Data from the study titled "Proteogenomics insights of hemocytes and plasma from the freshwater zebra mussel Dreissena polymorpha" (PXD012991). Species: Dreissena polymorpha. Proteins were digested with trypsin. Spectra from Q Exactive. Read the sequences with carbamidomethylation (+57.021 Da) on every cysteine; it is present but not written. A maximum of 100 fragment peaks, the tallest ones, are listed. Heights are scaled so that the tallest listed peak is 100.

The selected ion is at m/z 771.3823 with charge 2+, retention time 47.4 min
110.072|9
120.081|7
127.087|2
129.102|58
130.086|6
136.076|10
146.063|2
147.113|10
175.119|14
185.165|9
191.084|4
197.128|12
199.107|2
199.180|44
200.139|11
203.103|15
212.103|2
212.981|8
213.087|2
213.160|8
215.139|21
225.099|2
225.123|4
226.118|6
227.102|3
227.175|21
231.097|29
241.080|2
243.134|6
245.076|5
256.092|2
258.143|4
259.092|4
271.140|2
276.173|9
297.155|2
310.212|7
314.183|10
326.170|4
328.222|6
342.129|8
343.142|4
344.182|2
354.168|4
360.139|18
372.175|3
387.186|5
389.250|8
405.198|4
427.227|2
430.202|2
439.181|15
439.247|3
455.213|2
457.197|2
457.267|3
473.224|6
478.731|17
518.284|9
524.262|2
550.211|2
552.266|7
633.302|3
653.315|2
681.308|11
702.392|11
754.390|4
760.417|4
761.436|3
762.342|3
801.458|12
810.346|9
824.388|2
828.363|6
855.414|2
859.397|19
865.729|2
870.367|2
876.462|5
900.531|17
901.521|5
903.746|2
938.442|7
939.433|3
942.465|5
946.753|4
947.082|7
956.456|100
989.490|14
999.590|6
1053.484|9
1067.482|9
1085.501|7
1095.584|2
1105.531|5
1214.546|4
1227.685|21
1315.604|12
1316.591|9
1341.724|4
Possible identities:
#1 LITEEPPEDIEEK, very strong
Matched intensity: 52% | Bond coverage: 10 of 12 | Source protein: Uncharacterized protein (DPMN_013025, A0A9D4N4K7) | Residues the ladder does not order: none
Ion assignments:
- 129.10: y1-H2O
- 130.09: y1-NH3
- 147.11: y1
- 199.18: a2
- 227.18: b2
- 258.14: y2-H2O
- 310.21: b3-H2O
- 326.17: ITE-H2O internal
- 328.22: b3
- 342.13: PED internal
- 344.18: ITE internal
- 354.17: IEE-H2O internal
- 360.14: TEE internal
- 372.18: IEE internal
- 387.19: y3-H2O
- 405.20: y3
- 430.20: y7++
- 439.18: PPED internal
- 439.25: b4-H2O
- 455.21: PEDI internal
- 457.27: b4
- 473.22: ITEE internal
- 478.73: y8++
- 518.28: y4
- 552.27: PPEDI internal
- 633.30: y5
- 681.31: PPEDIE internal
- 762.34: y6
- 859.40: y7
- 938.44: y8-H2O
- 939.43: y8-NH3
- 956.46: y8
- 1067.48: y9-H2O
- 1085.50: y9
- 1214.55: y10
- 1315.60: y11